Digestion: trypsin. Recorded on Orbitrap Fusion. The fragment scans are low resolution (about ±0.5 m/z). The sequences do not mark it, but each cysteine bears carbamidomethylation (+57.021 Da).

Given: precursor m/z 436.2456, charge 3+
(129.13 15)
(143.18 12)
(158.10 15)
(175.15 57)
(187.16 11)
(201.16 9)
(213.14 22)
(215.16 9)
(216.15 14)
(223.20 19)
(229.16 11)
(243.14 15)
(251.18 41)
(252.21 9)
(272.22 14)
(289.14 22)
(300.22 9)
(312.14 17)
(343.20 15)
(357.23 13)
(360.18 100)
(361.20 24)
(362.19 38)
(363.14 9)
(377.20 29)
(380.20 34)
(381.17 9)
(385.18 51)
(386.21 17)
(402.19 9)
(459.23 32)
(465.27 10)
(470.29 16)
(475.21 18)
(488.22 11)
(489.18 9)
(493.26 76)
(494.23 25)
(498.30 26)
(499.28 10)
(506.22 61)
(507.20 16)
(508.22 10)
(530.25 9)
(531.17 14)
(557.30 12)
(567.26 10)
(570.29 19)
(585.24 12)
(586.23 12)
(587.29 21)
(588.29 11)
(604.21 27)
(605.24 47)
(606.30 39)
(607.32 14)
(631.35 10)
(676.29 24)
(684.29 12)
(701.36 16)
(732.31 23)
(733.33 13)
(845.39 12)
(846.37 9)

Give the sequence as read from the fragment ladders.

The precursor is at m/z 436.2456, its charge is 3+, and its neutral mass is 1305.715 Da.

Start at 19.018 (water plus a proton) and follow the y series from the C-terminus:
y1 175.15: +156.13 = R
y2 289.14: +113.99 = N
y3 360.18: +71.04 = A
y4 459.23: +99.05 = V
y5 587.29: +128.06 = K/Q
y6 701.36: +114.07 = N
Remaining mass between the last y ion and MH+: 605.36 = an unresolved gap

In the b series, reading runs from the N-terminus and begins at a proton (1.007):
b2 251.18: +250.17 = tentatively H + L/I, or S + Y, order unknown
b3 380.20: +129.02 = E
b4 493.26: +113.06 = L/I

Between the cleavages of b 493.26 and y 701.36, by the precursor mass: 113.11 = L/I

Putting the steps together: [gap 250.17]ELLN(K/Q)VANR. This is not a full sequence. Any L could be I.

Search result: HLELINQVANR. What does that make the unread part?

Gap 250.17 -> HL (250.143)
Its calculated mass is 1305.715 Da, and the precursor gives 1305.715.

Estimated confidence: high, 99%
Annotation:
| m/z | ion |
|---|---|
| 158.10 | y1-NH3 |
| 175.15 | y1 |
| 251.18 | b2 |
| 289.14 | y2 |
| 343.20 | y3-NH3 |
| 360.18 | y3 |
| 361.20 | y3 isotope |
| 362.19 | b3-H2O |
| 363.14 | b3-H2O isotope |
| 380.20 | b3 |
| 381.17 | b3 isotope |
| 459.23 | y4 |
| 465.27 | a4 or b8-H2O++ |
| 475.21 | b4-H2O |
| 493.26 | b4 |
| 494.23 | b4 isotope |
| 567.26 | b10++ |
| 585.24 | y10++ |
| 587.29 | y5 |
| 588.29 | y5 isotope |
| 701.36 | y6 |